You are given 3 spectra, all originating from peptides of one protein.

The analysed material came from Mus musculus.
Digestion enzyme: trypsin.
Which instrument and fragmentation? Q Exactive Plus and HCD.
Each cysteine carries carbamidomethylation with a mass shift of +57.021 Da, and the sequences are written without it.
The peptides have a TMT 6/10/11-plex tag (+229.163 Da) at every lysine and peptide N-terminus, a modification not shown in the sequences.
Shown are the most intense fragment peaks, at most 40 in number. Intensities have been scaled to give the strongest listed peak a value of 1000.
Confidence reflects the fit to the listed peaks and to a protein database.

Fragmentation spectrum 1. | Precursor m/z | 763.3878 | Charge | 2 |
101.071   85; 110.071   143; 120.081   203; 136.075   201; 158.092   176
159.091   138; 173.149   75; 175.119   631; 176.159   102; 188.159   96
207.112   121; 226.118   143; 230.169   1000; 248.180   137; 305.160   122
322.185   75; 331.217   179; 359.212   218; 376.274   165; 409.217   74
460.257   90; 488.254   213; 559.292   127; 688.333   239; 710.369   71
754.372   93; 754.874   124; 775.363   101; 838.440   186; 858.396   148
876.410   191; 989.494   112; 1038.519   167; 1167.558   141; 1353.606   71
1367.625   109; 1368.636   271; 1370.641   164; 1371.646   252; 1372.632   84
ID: EEAESTLQSFR
Reliability: 99%
Interpreted peaks:
175.119	y1
322.185	y2
409.217	y3
838.440	y7
1038.519	y9
1167.558	y10
359.212	b1
488.254	b2
559.292	b3
688.333	b4
775.363	b5
876.410	b6
989.494	b7
158.092	y1-NH3
305.160	y2-NH3
858.396	b6-H2O
331.217	a1
460.257	a2
754.372	precursor-H2O 2+
754.874	precursor-NH3 2+
101.071	imm(Q)
120.081	imm(F)
230.169	tag ion

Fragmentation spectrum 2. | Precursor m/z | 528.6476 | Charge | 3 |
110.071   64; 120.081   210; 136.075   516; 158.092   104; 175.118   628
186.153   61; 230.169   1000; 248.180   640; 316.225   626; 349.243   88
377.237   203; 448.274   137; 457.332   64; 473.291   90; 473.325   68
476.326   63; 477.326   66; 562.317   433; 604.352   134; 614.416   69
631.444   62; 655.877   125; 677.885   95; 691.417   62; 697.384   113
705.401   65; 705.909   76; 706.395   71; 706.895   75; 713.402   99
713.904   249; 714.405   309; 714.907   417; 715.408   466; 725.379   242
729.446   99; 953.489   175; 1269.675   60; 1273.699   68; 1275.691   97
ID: FANYIDKVR
Reliability: 99%
Interpreted peaks:
175.118	y1
631.444	y3
316.225	y3 2+
604.352	y8 2+
377.237	b1
448.274	b2
562.317	b3
725.379	b4
953.489	b6
655.877	b7 2+
158.092	y1-NH3
614.416	y3-NH3
729.446	y4-NH3
349.243	a1
697.384	a4
457.332	internal KV
473.291	internal DK
120.081	imm(F)
136.075	imm(Y)
230.169	tag ion

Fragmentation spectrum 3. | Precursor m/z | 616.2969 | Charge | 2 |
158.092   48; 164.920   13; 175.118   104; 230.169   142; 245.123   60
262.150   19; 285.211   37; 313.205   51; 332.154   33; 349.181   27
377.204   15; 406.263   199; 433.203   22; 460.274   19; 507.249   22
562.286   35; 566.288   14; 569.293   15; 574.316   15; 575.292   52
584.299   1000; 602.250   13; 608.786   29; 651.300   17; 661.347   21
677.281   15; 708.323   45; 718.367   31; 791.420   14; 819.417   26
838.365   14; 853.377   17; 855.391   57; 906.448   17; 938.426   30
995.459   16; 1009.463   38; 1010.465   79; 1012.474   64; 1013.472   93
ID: M[Oxidation]FGGSGTSSR
Reliability: 99%
Interpreted peaks:
175.118	y1
262.150	y2
349.181	y3
507.249	y5
651.300	y7
708.323	y8
855.391	y9
377.204	b1
158.092	y1-NH3
245.123	y2-NH3
332.154	y3-NH3
433.203	y4-NH3
838.365	y9-NH3
460.274	b2-CH4SO
574.316	b4-CH4SO
661.347	b5-CH4SO
718.367	b6-CH4SO
819.417	b7-CH4SO
906.448	b8-CH4SO
584.299	precursor-CH4SO 2+
230.169	tag ion

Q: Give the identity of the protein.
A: Vimentin (Vim, P20152).

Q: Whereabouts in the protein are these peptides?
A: MFGGSGTSSR (14-23), FANYIDKVR (114-122), EEAESTLQSFR (197-207).

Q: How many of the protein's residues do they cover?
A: Coverage by residue: 30 of 466 (6%).